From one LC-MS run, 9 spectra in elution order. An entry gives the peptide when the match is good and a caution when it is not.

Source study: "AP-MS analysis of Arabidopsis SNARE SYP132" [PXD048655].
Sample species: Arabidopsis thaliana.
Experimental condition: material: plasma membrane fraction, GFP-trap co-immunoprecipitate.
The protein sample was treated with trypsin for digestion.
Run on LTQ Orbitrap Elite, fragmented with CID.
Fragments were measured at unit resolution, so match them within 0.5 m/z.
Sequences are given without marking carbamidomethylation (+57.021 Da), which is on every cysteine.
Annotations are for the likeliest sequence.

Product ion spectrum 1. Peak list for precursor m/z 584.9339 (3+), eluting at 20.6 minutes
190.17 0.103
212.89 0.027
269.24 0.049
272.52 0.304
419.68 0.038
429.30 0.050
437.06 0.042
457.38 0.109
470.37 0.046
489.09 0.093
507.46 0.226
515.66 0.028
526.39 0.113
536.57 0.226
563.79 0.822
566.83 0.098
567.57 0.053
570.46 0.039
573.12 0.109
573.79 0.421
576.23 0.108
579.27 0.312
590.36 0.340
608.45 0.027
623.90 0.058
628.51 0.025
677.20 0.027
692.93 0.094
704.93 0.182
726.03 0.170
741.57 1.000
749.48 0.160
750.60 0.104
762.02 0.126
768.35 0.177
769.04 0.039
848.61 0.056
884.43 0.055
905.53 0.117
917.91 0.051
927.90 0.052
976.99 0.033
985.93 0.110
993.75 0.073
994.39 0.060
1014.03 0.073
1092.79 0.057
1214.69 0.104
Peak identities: 190.17 is y3^2 +M[+15.9949]GR | 507.46 is y5 +AG | 608.45 is y6 +T | 768.35 is y7 +C | 905.53 is y8 +H | 741.57 is y14^2 | 272.52 is b2 +RN[+0.9840] | 749.48 is b7 | 848.61 is b8 +V | 623.90 is b11^2 +HCT | 590.36 is y6-H2O | 457.38 is a5 | 579.27 is prec-H2O^3
Top hit: RN[+0.9840]GGVTYVHCTAGM[+15.9949]GR, 65%; alternatively other, 35%
Measured neutral mass: 1751.780 Da

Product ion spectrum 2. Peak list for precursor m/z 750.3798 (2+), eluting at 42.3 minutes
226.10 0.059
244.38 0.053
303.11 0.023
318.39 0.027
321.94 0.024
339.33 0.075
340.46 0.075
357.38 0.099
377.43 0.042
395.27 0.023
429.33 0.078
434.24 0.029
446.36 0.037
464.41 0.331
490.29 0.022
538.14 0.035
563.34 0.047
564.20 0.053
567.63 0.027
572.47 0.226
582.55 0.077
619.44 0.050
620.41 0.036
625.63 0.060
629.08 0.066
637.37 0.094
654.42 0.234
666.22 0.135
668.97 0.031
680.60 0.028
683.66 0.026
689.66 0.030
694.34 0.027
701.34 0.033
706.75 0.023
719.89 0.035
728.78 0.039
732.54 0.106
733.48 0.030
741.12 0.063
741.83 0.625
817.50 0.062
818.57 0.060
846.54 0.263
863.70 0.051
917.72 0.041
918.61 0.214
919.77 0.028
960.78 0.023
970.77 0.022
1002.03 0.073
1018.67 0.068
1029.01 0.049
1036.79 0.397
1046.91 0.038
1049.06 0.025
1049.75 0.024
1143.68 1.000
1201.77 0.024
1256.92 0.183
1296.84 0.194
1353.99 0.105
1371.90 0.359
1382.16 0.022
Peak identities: 464.41 is y4 | 654.42 is y5 +W[+3.9949] | 817.50 is y6 +Y | 918.61 is y7 +T | 1143.68 is y9 +PQ | 572.47 is y9^2 | 1256.92 is y10 +L | 629.08 is y10^2 | 1371.90 is y11 +D | 244.38 is b2 +KD | 357.38 is b3 +L | 582.55 is b5 +PQ | 683.66 is b6 +T | 846.54 is b7 +Y | 1036.79 is b8 +W[+3.9949] | 1296.84 is b10 +PY | 1353.99 is b11 +G | 446.36 is y4-H2O | 637.37 is y5-NH3 | 339.33 is b3-H2O | 1018.67 is b8-H2O | 741.83 is prec-H2O^2 | 919.77 is y7 13C
Top hit: KDLPQTYW[+3.9949]PYGK, 90%
Molecular formula: C71H102N16O20 | Measured neutral mass: 1498.745 Da

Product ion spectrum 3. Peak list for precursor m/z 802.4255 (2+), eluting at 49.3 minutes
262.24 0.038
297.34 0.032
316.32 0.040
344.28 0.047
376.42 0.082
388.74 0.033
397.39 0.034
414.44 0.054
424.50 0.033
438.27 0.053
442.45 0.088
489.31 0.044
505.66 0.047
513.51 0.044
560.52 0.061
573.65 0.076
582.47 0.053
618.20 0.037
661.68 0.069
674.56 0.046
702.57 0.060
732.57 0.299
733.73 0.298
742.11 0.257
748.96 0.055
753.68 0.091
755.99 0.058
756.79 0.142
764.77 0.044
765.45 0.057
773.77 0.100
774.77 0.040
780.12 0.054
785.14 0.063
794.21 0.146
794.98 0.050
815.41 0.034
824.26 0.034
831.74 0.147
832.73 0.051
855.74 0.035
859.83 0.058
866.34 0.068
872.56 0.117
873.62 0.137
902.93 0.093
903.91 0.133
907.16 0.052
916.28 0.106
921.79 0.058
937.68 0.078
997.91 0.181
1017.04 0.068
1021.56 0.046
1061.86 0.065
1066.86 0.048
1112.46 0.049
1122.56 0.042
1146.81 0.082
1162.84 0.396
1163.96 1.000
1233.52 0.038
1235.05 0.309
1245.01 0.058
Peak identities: 262.24 is y2 +SR | 376.42 is y3 +N | 489.31 is y4 +I | 560.52 is y5 +A | 661.68 is y6 +T | 732.57 is y7 +A | 831.74 is y8 +V | 902.93 is y9 +A | 1162.84 is y11 +PY | 442.45 is b5 | 702.57 is b7 +PY | 773.77 is b8 +A | 872.56 is b9 +V | 424.50 is b5-H2O | 855.74 is b9-NH3 | 414.44 is a5 | 674.56 is a7 | 774.77 is b8 13C | 832.73 is y8 13C
Top hit: VN[+0.9840]GVAPYAVATAINSR, 70%; alternatively other, 30%
Measured neutral mass: 1602.836 Da

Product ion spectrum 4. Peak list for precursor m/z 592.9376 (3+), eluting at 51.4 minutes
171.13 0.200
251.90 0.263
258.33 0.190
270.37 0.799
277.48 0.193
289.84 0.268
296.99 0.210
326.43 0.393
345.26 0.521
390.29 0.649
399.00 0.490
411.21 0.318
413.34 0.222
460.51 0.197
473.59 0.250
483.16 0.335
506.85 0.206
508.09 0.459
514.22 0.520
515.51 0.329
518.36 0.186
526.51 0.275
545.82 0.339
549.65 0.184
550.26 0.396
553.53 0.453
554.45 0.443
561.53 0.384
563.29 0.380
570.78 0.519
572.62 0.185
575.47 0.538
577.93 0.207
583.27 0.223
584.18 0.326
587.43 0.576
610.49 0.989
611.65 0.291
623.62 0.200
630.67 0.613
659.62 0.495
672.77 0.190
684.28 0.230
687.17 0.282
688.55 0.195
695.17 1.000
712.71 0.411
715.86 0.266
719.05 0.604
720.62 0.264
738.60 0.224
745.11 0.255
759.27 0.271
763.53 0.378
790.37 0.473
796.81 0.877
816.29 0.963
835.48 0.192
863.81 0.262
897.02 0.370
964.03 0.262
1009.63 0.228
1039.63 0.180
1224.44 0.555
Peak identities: 390.29 is y3 +SQR | 553.53 is y4 +Y | 277.48 is y4^2 | 610.49 is y5 +G | 399.00 is y6^2 +W | 1039.63 is y8 +NE | 577.93 is y9^2 +D | 659.62 is y10^2 +Y | 270.37 is b3 +VVA | 460.51 is b4 +W[+3.9949] | 623.62 is b5 +Y | 738.60 is b6 +D | 720.62 is b6-H2O | 575.47 is b9-H2O^2 | 587.43 is prec-H2O^3 | 611.65 is y5 13C
Top hit: VVAW[+3.9949]YDNEWGYSQR, 85%; alternatively other, 15%
Molecular formula: C81H109N21O25 | Measured neutral mass: 1775.791 Da

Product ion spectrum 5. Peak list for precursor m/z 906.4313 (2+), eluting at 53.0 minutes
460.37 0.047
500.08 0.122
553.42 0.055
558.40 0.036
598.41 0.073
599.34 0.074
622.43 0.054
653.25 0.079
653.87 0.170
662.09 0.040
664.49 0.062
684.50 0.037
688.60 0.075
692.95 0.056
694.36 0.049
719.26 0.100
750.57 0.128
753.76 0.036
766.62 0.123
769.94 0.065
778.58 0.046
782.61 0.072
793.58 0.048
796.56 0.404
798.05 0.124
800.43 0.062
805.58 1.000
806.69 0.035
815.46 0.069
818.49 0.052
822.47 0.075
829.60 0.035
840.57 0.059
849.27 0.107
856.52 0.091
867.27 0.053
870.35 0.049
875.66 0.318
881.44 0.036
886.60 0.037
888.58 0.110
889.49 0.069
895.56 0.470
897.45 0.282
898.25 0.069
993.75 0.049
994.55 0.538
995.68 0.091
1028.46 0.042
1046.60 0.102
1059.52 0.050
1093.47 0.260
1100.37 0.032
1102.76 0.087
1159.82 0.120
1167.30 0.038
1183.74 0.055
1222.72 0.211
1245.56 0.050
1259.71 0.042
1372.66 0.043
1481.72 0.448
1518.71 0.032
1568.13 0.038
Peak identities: 653.25 is y5 | 766.62 is y6 +L | 895.56 is y7 +E | 994.55 is y8 +V | 1093.47 is y9 +V | 1222.72 is y10 +E | 1481.72 is y13 +N[+0.9840]GS | 805.58 is y14^2 +Q | 719.26 is b7 | 818.49 is b8 +V | 1046.60 is b10 +VE | 1159.82 is b11 +L | 796.56 is y14-H2O^2 | 800.43 is b8-H2O | 1028.46 is b10-H2O | 1372.66 is b13-NH3 | 1518.71 is b14-H2O | 897.45 is prec-H2O^2 | 995.68 is y8 13C
Top hit: TTQN[+0.9840]GSEVVELTEFEK, 95%
Molecular formula: C77H122N18O32 | Measured neutral mass: 1810.848 Da

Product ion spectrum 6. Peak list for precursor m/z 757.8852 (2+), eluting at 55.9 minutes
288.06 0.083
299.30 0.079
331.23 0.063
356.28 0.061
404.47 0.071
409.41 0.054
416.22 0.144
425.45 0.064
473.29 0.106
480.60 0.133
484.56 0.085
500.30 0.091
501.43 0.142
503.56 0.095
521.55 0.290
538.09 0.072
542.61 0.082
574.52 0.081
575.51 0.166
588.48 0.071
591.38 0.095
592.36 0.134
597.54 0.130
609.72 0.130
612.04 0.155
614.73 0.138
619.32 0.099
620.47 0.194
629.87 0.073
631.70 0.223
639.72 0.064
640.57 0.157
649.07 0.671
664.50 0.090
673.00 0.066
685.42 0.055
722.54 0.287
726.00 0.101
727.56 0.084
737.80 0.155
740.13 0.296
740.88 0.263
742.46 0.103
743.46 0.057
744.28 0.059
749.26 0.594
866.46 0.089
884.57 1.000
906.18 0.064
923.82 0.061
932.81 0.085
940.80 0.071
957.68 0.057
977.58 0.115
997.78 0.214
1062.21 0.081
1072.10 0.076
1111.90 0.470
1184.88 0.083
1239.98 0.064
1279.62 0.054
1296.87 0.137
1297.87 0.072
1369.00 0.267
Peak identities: 331.23 is y3 +LAK | 521.55 is y4 +W[+3.9949] | 592.36 is y5 +A | 884.57 is y7 +EY | 997.78 is y8 +L | 1111.90 is y9 +N | 1239.98 is y10 +Q | 620.47 is y10^2 | 1296.87 is y11 +G | 649.07 is y11^2 | 722.54 is y12^2 +F | 404.47 is b4 | 631.70 is b6 +NL | 923.82 is b8 +EY | 1184.88 is b10 +AW[+3.9949] | 1369.00 is b12 +LA | 503.56 is y4-H2O | 574.52 is y5-H2O | 575.51 is y5-NH3 | 500.30 is b5-H2O | 501.43 is b5-NH3 | 742.46 is b7-H2O | 977.58 is b9-NH3 | 749.26 is prec-H2O^2
Top hit: AFGQNLEYAW[+3.9949]LAK, 90%
Molecular formula: C71H103N17O20 | Measured neutral mass: 1513.756 Da

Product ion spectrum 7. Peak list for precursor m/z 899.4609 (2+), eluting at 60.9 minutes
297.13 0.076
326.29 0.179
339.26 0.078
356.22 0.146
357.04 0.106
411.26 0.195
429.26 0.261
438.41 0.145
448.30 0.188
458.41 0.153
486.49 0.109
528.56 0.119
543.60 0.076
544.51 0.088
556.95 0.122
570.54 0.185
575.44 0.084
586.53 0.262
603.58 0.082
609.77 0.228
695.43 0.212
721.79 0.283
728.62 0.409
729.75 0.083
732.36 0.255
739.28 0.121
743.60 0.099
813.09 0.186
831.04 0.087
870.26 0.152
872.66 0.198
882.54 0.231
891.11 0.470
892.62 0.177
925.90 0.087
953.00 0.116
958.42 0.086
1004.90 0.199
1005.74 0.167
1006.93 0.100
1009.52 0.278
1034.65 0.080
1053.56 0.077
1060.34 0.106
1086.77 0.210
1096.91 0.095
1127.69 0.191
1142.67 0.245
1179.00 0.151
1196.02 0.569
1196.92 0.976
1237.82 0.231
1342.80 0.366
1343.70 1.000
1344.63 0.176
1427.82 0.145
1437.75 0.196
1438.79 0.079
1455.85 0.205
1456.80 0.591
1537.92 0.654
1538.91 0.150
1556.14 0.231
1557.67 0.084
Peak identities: no ion series assigned
Top hit: unassigned
Measured neutral mass: 1796.907 Da

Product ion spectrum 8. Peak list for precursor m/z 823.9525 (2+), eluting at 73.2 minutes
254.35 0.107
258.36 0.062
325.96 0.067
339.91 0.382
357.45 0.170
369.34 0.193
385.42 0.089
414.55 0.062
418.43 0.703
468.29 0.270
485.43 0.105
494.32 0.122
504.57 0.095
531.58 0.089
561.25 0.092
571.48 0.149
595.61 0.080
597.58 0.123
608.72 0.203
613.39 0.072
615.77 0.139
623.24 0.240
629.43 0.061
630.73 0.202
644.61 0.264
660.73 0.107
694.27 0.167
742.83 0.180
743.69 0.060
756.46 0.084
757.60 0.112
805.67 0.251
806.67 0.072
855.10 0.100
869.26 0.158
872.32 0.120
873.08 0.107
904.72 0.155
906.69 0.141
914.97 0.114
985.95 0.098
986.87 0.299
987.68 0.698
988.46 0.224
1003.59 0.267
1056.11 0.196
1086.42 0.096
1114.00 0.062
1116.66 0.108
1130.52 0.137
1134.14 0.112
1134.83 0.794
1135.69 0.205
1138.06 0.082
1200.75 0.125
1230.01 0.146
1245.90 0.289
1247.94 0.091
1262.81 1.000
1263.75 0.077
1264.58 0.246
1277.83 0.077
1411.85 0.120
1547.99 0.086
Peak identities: 418.43 is y4 | 531.58 is y5 +I | 644.61 is y6 +L | 987.68 is y9 +DEV | 1134.83 is y10 +F | 1262.81 is y11 +Q | 1547.99 is y14 +N[+0.9840]GI | 385.42 is b4 | 1003.59 is b9 | 1116.66 is b10 +L | 254.35 is b3-H2O | 1411.85 is b13-H2O | 357.45 is a4 | 485.43 is a5 | 1135.69 is y10 13C | 1263.75 is y11 13C
Top hit: VN[+0.9840]GIQFDEVLISLAK, 95%
Molecular formula: C75H123N17O24 | Measured neutral mass: 1645.890 Da

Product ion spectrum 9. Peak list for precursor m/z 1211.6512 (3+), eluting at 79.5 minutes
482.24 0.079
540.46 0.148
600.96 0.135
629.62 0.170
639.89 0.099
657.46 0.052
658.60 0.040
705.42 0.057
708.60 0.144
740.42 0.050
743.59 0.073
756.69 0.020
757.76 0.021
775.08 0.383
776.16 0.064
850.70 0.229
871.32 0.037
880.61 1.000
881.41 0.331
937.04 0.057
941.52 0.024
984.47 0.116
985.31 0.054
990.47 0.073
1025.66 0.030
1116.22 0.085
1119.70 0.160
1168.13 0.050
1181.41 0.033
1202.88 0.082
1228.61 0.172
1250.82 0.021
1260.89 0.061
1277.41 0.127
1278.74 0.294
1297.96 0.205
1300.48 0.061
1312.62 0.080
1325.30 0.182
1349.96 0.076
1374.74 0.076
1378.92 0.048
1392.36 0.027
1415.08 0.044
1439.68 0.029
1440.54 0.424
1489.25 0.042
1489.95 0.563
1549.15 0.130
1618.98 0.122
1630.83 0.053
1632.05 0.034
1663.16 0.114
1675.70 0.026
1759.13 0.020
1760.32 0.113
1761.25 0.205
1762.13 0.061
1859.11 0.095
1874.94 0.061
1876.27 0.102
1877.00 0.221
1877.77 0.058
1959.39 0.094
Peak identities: no ion series assigned
Top hit: unassigned
Measured neutral mass: 3631.932 Da